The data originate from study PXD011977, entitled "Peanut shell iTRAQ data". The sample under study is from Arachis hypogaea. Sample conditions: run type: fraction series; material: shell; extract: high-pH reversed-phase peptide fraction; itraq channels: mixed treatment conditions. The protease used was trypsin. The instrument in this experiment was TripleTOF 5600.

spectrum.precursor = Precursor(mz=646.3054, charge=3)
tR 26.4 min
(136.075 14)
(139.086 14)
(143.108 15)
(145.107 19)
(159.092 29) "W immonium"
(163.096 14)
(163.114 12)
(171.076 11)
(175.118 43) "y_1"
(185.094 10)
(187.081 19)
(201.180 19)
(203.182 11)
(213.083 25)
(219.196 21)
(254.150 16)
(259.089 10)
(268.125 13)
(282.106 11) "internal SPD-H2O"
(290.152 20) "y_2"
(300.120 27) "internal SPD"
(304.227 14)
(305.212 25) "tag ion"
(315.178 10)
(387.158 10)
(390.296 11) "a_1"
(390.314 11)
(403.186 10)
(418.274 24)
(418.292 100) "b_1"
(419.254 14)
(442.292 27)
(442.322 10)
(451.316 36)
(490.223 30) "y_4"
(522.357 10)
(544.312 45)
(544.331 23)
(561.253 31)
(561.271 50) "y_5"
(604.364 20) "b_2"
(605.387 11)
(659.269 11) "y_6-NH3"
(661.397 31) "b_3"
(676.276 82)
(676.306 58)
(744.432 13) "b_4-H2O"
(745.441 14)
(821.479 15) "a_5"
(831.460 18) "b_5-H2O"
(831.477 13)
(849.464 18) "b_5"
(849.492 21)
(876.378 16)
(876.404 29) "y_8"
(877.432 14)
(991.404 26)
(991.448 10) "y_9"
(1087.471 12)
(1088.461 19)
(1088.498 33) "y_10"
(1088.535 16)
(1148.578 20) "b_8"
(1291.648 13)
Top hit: (itraq8)-IWGTSPDSIDAAEDR
Posterior probability: 99%
Precursor error: -27.7 ppm
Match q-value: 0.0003
Precursor neutral mass: 1935.894 Da
Order not fixed by the main ion series: T4-S5, I9-D10, A12-E13